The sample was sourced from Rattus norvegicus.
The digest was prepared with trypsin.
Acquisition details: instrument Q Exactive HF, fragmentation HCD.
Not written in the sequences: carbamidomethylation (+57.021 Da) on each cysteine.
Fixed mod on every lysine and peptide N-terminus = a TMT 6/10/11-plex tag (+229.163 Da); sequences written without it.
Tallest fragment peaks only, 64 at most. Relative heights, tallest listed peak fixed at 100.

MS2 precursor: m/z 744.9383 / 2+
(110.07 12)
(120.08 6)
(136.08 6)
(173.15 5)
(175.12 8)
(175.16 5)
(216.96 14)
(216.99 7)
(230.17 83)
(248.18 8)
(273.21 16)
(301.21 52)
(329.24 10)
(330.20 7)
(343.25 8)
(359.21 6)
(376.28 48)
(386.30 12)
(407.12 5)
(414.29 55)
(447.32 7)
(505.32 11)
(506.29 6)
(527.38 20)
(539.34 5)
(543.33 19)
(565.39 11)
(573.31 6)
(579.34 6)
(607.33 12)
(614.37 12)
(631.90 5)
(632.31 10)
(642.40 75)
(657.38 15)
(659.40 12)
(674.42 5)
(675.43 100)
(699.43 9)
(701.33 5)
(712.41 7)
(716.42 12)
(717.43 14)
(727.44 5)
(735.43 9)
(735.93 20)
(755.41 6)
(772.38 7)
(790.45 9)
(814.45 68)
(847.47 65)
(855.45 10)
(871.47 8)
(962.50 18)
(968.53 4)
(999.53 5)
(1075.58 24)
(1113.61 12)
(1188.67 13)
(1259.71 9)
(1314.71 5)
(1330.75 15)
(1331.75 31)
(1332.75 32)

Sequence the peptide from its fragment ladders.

The precursor's neutral mass is 1487.862 Da, given m/z 744.9383 and charge 2+.

y series, reading in from the C-terminus, initial value water plus a proton (19.018):
y1 376.28: +357.26 = K(+229.16)
y2 505.32: +129.04 = E
y4 675.43: +170.11 = perhaps A + V, or G + L/I (order unknown)
y5 790.45: +115.02 = a gap consistent with D
y6 847.47: +57.02 = G
y7 962.50: +115.03 = D
y8 1075.58: +113.08 = L/I
y9 1188.67: +113.09 = L/I
Difference between MH+ and the last y ion: 300.20 = A with the terminal +229.16

Starting from a proton (1.007), the b series reads from the N-terminus:
b1 301.21: +300.20 = A with the terminal +229.16
b2 414.29: +113.08 = L/I
b3 527.38: +113.09 = L/I
b4 642.40: +115.02 = D
b5 699.43: +57.03 = G
b6 814.45: +115.02 = a gap consistent with D
b7 871.47: +57.02 = G
b9 1113.61: +242.14 = perhaps E + L/I (order unknown)
MH+ - H2O - last b ion: 357.25 = K(+229.16)

Joining the ladders at b 871.47 and y 505.32: 113.09 = L/I

From these steps alone: ALLDG[gap 115.02]GLEK. L stands for leucine or isoleucine, which have the same mass.

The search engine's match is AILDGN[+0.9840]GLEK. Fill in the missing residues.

N[+0.9840] weighs 115.027, for the gap of 115.02.
Calculated mass 1487.860 Da; observed 1487.862 Da.

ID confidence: 99%
Peak assignments: 230.17: whole tag, 273.21: a1, 301.21: b1, 376.28: y1, 386.30: a2, 414.29: b2, 505.32: y2, 527.38: b3, 642.40: b4, 675.43: y4, 699.43: b5, 735.93: precursor-H2O^2+, 790.45: y5, 814.45: b6, 847.47: y6, 871.47: b7, 962.50: y7, 1075.58: y8, 1113.61: b9, 1188.67: y9